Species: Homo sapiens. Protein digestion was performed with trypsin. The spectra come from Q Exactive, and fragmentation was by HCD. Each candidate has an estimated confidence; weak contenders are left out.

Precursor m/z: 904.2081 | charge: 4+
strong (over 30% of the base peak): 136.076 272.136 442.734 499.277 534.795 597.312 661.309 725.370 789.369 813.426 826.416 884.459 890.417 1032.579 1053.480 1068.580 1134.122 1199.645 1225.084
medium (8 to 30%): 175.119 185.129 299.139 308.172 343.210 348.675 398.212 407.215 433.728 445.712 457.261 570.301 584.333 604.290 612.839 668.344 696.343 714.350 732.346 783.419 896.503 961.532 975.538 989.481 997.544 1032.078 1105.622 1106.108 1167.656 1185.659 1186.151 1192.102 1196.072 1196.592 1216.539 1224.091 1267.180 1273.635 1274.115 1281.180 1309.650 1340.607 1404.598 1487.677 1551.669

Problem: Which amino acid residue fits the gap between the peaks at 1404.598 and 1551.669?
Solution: The gap comes to 147.071. The residue that fits is phenylalanine (F), residue mass 147.068.

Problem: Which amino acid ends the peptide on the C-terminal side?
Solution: The residue is arginine (R).

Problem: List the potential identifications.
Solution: RN(deam)GQLGSVALAVGFSLALGHLFGMYYTGAGM(ox)NPAR
Confidence in the match: 95%
Competing matches: none in contention

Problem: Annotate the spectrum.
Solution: y8 at 789.369 | b9 at 884.459 | imm(Y) at 136.076 | b9²⁺ at 442.734 | y9 at 890.417 | y6 at 661.309 | y8-CH4SO at 725.370 | b23²⁺ at 1134.122 | b2 at 272.136 | b11 at 1068.580 | b10²⁺ at 499.277 | b11²⁺ at 534.795 | b24²⁺ at 1199.645 | y9-CH4SO at 826.416 | y10 at 1053.480 | b8 at 813.426 | b21²⁺ 13C at 1032.579 | y6-CH4SO at 597.312 | b8-H2O²⁺ at 398.212 | y7 at 732.346 | y3 at 343.210 | y23²⁺ at 1224.091 | b7 at 714.350 | b7-H2O at 696.343 | b10 at 997.544 | b25²⁺ at 1281.180 | b8²⁺ at 407.215 | y10-CH4SO at 989.481 | y14 at 1551.669 | y14-CH4SO at 1487.677 | y11 at 1216.539 | b13²⁺ at 612.839 | b22²⁺ at 1105.622 | b21²⁺ at 1032.078 | y1 at 175.119 | b12 at 1167.656 | b20²⁺ at 975.538 | y13-CH4SO at 1340.607 | b12²⁺ at 584.333 | y13 at 1404.598 | y9²⁺ at 445.712 | b7-H2O²⁺ at 348.675 | y5 at 604.290 | internal AL at 185.129 | internal LGH at 308.172 | y24²⁺ at 1273.635 | b5 at 570.301 | b9-H2O²⁺ at 433.728

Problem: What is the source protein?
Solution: Lens fiber major intrinsic protein (MIP, P30301), residues 153 to 187.

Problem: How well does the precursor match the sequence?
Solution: Computed m/z 904.2065, giving +1.7 ppm error.

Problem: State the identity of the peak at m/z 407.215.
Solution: m/z 407.215 = b8²⁺; the first 8 residues (RNGQLGSV), charge 2+.

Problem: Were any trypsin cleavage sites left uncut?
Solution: The number of missed sites is 1: after R1.